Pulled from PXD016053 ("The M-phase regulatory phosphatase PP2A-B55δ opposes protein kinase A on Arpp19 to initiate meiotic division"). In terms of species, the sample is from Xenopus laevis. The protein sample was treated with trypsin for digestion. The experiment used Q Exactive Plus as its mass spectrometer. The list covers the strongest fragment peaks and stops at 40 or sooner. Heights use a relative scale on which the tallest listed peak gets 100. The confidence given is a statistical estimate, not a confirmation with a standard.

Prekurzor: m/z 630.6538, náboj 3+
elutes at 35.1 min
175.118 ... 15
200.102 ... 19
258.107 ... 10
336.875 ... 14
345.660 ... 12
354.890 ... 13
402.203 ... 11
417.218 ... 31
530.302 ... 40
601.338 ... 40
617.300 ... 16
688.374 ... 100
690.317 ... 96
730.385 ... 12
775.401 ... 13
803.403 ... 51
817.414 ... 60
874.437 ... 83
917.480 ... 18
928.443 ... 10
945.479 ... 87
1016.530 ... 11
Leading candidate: RFEQELAAQESALNQR 99%
Modified residues: none
Elemental formula: C79H128N26O28
Order not fixed by the main ion series: R1-E5, N14-Q15
Peaks accounted for:
- y1, 175.12
- internal AQ, 200.10
- internal EQ, 258.11
- b5²⁺, 345.66
- b6²⁺, 402.20
- y3, 417.22
- y4, 530.30
- y5, 601.34
- y6, 688.37
- b5, 690.32
- a6, 775.40
- b6, 803.40
- y7, 817.41
- b7, 874.44
- a8, 917.48
- b8-NH3, 928.44
- b8, 945.48